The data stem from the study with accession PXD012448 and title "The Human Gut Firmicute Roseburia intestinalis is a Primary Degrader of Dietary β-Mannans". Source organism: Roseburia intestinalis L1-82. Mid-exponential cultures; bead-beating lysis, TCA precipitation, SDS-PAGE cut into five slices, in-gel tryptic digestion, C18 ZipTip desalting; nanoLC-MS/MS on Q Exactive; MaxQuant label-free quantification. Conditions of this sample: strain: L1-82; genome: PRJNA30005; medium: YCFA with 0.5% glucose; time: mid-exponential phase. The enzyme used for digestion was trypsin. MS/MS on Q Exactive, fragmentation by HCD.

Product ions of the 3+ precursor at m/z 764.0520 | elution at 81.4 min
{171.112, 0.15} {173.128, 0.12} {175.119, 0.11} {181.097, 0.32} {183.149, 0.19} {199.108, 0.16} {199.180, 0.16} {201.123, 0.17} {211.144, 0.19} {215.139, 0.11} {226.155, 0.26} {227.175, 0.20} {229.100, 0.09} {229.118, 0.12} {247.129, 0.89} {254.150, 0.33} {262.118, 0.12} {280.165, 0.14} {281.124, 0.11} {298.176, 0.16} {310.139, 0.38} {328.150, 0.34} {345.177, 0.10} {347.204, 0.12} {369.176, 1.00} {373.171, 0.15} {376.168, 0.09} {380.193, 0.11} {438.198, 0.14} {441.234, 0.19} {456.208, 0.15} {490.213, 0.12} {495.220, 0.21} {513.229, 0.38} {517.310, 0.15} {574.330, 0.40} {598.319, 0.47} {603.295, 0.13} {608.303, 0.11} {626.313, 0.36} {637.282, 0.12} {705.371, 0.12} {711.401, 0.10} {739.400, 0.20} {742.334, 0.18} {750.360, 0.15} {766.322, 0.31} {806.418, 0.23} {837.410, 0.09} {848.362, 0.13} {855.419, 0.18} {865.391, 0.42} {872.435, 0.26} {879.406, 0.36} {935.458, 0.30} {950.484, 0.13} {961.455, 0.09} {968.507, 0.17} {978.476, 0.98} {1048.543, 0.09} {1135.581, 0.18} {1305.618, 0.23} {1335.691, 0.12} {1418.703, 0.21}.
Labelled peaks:
247.129 y2 +LD
872.435 y9
211.144 b2 +IP
603.295 b5 +MFN
750.360 b6 +F
879.406 b7 +E
978.476 b8 +V
1305.618 b11 +PTE
1418.703 b12 +L
229.118 y2-H2O
961.455 b8-NH3
183.149 a2
950.484 a8
254.150 internal PGV
280.165 internal VPT-H2O
298.176 internal VPT
310.139 internal PTE-H2O
328.150 internal PTE
369.176 internal PGVD
373.171 internal DSGI
376.168 internal PMF
441.234 internal PTEL
456.208 internal PGVDS
490.213 internal PMFN
513.229 internal PGVDSG
637.282 internal PMFNF
766.322 internal PMFNFE
Peptide matches: {"IPMFNFEVPTELPGVDSGILD": "90%"}
Modified residues: none | Precursor mass error: +4.5 ppm | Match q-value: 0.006 | Protein match: Phosphoenolpyruvate carboxykinase (ATP) (pckA, C7GDF5) | Position in protein: 469-489 | Neutral mass: 2289.134 Da | Specificity: one end was not made by the enzyme